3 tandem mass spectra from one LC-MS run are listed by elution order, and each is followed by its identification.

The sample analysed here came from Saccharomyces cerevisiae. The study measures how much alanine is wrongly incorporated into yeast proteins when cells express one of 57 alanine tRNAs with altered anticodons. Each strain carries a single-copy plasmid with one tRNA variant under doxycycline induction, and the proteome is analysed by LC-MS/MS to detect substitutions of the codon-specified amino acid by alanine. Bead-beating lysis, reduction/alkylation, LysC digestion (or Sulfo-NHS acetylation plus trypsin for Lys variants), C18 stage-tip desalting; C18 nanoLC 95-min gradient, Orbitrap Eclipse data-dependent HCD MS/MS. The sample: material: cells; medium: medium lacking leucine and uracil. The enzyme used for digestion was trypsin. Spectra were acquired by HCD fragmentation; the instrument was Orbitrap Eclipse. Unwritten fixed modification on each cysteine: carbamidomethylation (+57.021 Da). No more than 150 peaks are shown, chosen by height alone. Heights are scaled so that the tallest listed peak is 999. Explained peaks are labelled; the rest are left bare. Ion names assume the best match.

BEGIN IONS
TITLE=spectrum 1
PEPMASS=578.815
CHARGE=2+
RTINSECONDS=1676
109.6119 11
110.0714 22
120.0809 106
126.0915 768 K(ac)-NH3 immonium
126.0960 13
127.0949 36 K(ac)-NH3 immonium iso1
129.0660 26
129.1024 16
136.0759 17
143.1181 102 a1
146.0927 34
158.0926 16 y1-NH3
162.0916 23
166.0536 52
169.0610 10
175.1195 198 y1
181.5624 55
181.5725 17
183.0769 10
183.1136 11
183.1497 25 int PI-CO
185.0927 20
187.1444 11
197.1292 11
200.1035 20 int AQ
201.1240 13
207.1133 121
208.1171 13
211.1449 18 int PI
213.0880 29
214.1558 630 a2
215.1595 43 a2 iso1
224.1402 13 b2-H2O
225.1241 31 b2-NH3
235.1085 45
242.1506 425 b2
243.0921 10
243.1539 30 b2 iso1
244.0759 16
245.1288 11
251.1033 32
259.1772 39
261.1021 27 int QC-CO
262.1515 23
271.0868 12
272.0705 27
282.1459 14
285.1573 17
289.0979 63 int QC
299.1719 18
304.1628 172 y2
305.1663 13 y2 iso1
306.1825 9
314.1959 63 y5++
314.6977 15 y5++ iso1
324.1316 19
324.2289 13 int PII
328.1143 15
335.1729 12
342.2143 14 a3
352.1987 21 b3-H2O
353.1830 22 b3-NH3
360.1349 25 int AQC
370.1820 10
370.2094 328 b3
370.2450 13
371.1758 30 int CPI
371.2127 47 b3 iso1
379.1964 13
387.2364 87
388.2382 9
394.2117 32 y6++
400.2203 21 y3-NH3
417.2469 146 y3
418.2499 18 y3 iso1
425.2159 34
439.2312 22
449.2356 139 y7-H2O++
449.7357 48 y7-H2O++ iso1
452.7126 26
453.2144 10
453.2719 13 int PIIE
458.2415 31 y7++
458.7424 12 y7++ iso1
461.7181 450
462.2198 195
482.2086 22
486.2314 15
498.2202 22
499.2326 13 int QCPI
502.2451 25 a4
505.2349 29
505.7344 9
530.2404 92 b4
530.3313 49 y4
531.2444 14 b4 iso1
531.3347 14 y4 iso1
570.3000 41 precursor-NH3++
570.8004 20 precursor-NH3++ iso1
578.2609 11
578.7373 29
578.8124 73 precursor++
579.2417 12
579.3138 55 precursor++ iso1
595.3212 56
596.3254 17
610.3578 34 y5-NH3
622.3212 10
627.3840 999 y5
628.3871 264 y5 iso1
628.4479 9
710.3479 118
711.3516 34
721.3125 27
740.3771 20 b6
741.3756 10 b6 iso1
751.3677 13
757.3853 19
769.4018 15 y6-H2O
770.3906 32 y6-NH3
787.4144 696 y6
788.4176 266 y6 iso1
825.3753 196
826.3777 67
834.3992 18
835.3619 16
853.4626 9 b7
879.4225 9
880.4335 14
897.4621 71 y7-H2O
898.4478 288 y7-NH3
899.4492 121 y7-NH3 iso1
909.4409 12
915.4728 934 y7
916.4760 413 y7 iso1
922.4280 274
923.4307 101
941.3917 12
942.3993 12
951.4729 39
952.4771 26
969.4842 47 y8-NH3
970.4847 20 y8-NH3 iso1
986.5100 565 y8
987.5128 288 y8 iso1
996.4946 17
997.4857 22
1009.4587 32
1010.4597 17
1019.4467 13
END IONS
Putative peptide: K[Acetyl]AQCPIIER, confident
Formula: C49H85N15O15S; Protein: Small ribosomal subunit protein uS7 (RPS5, P26783); Position in protein: 84-92

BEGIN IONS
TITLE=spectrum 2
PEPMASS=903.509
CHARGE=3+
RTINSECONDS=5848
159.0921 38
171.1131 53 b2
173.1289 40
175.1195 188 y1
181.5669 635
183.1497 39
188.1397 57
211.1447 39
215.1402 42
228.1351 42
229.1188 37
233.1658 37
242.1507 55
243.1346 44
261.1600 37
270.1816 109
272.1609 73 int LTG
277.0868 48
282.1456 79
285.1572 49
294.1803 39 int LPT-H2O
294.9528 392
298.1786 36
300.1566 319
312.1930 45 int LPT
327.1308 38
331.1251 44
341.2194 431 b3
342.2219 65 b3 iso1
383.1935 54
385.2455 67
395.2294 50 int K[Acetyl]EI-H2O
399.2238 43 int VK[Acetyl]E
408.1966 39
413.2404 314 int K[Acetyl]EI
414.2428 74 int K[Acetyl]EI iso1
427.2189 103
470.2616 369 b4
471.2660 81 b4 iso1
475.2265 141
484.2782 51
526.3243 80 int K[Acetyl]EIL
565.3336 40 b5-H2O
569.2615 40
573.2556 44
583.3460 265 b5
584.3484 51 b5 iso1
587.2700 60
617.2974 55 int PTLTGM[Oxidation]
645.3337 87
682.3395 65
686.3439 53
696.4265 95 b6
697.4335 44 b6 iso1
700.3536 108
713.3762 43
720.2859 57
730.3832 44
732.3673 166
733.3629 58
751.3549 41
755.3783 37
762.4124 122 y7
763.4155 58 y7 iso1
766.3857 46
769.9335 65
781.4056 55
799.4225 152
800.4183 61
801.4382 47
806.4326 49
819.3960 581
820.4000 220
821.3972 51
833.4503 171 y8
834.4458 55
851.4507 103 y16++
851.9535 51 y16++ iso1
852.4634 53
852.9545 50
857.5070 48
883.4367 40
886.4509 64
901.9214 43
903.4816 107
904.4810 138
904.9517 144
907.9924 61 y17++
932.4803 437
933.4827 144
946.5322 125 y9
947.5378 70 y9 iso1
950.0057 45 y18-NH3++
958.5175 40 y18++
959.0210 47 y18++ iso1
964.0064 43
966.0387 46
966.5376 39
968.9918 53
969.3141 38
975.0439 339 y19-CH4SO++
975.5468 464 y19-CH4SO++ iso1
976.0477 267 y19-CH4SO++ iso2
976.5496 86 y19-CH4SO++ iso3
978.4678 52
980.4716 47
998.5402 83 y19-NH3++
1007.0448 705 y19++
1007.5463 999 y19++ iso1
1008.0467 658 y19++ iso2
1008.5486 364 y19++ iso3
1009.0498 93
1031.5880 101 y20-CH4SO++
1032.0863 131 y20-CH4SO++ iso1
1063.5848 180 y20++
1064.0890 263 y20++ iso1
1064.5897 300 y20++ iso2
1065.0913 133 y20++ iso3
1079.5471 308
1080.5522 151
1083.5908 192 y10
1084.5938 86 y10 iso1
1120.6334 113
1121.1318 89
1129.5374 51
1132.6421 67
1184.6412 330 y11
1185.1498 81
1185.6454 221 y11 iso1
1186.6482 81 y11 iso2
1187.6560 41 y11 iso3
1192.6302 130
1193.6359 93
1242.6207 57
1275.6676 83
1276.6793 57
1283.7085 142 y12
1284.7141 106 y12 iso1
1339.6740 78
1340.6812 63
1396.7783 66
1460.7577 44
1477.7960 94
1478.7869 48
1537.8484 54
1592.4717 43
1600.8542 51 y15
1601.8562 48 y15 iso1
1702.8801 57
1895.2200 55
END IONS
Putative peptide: AVK[Acetyl]EILPTLTGM[Oxidation]IVTHLASSSNVLR, confident
Formula: C119H206N32O37S; Protein: eIF-2-alpha kinase activator GCN1 (GCN1, P33892); Position in protein: 1863-1887

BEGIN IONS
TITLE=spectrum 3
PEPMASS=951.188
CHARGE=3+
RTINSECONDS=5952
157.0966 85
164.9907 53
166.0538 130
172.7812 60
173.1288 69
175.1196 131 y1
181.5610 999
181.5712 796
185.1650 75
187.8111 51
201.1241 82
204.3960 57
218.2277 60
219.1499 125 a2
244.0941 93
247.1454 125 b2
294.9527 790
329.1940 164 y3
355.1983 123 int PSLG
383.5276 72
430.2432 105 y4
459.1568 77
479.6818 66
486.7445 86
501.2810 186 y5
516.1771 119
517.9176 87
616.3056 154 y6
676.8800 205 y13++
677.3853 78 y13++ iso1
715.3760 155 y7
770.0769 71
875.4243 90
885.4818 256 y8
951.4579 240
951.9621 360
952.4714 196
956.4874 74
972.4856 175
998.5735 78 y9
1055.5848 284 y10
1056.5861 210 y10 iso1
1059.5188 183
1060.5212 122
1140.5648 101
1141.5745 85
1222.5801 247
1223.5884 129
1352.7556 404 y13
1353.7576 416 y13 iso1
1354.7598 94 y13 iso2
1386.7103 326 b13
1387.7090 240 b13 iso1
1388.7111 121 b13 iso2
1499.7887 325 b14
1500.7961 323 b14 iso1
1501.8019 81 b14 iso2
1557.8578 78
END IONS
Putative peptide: FVVTAADVIHDFAIPSLGIK[Acetyl]VDATPGR, probable
Formula: C131H207N33O38; Protein: Cytochrome c oxidase subunit 2 (COX2, P00410); Position in protein: 177-203